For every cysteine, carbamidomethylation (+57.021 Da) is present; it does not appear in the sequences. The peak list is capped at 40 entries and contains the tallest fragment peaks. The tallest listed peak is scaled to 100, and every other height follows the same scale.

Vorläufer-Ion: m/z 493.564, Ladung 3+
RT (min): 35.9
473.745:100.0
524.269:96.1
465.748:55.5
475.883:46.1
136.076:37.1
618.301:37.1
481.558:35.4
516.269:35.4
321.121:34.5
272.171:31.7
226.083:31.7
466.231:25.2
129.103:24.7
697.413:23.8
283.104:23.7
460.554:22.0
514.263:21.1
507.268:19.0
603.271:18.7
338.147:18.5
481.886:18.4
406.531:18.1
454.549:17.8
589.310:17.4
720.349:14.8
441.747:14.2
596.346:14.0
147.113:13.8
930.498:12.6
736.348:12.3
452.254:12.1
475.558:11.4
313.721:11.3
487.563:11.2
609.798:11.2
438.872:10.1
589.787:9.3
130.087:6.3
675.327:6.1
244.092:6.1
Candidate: ENGM(+15.99)TPLMHAAYK (likely, 75%); alternatively ENGMTPLM(+15.99)HAAYK (unlikely, 20%)
Protein match: Ankyrin repeat and MYND domain-containing protein 2 (ANKMY2, Q8IV38) | Observed mass: 1477.670 Da
Fragment annotation (best match): y1-H2O (129.10) | y1-NH3 (130.09) | immonium Y (136.08) | y1 (147.11) | b2-H2O (226.08) | b2 (244.09) | b3-H2O (283.10) | y4 (452.25) | y8^2+ (465.75) | p-H2O^3+ (487.56) | y9-H2O^2+ (507.27) | y9^2+ (516.27) | y5 (589.31) | y10^2+ (589.79) | y11-NH3^2+ (609.80) | y11^2+ (618.30) | y12^2+ (675.33) | y6 (720.35) | y8 (930.50)

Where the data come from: In terms of species, the sample is from Homo sapiens. Method used for fragmentation: HCD.